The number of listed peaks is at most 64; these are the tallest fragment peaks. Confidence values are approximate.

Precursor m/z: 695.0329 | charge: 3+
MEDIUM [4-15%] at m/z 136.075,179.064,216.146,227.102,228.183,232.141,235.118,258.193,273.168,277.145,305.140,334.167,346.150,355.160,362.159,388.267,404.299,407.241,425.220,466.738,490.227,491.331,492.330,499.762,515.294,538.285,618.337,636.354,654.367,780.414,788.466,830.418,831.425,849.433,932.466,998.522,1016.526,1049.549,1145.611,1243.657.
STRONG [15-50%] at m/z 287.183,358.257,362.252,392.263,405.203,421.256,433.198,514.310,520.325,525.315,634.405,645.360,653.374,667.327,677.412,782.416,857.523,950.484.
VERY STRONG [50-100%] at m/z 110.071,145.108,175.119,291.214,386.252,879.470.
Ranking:
#1 [+144.1021]-HGAGAEISTVHPEQYAK[+144.1021] | 99%
Modifications: an iTRAQ 4-plex tag on the N-terminus and an iTRAQ 4-plex tag on K17 | Mass error: +1.5 ppm | Bond coverage: 10 of 16 | Protein match: Phosphatidylinositol 5-phosphate 4-kinase type-2 gamma (Pip4k2c, Q91XU3) | Position in protein: 394-410 | Measured neutral mass: 2082.077 Da | Order taken from the database: H1-A5, S8-V10
Matched peaks: 110.071 [imm H], 136.075 [imm Y], 145.108 [cleaved tag], 291.214 [y1], 334.167 [b6^2], 355.160 [int PEQ], 362.252 [y2], 425.220 [b8-H2O^2], 499.762 [y7-H2O^2], 525.315 [y3], 538.285 [b5], 653.374 [y4], 667.327 [b6], 780.414 [b7], 782.416 [y5], 849.433 [b8-H2O], 879.470 [y6], 950.484 [b9-H2O], 998.522 [y7-H2O], 1016.526 [y7], 1049.549 [b10-H2O]

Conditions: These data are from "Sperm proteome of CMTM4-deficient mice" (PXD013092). The analysed material came from Mus musculus. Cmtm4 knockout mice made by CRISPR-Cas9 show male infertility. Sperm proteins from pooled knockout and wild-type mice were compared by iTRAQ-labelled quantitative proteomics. Sample details: material: sperm; itraq mix: Cmtm4 knockout and wild type. Cleaved with trypsin. The peptides were measured on Q Exactive.